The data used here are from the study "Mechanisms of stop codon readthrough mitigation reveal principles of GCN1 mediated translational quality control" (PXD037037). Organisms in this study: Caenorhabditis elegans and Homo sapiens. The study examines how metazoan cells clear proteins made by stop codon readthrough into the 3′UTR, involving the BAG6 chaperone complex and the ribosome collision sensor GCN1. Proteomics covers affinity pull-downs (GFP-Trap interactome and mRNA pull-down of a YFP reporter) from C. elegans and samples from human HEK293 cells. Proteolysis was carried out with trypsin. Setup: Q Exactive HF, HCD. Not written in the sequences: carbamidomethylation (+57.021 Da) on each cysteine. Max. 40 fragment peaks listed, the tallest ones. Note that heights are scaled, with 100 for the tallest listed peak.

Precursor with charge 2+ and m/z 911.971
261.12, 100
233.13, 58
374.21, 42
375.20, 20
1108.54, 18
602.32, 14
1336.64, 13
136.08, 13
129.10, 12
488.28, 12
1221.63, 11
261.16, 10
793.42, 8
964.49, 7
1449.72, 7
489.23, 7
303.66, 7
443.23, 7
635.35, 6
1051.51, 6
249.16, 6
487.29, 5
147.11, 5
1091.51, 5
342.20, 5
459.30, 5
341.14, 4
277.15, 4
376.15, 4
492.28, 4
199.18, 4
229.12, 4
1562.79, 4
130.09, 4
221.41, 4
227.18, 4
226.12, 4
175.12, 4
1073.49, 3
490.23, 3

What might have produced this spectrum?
{"PYIIDLGSGNGTFLNNK": "near certain, 99%"}

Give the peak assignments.
y1-H2O 129.10 | y1-NH3 130.09 | imm(Y) 136.08 | y1 147.11 | int(II-CO) 199.18 | int(II) 227.18 | int(ID) 229.12 | a2 233.13 | int(YI-CO) 249.16 | b2 261.12 | y2 261.16 | int(YI) 277.15 | int(IID) 342.20 | b3 374.21 | y3 375.20 | a4 459.30 | b4 487.29 | y4 488.28 | b5 602.32 | y5 635.35 | y7 793.42 | y9 964.49 | y10 1051.51 | y11-NH3 1091.51 | y11 1108.54 | y12 1221.63 | y13 1336.64 | y14 1449.72 | b15 1562.79

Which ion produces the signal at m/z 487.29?
The peak at m/z 487.29 is b4: the first 4 residues (PYII), charge 1+.

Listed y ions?
y1, y2, y3, y4, y5, y7, y9, y10, y11, y12, y13 and y14.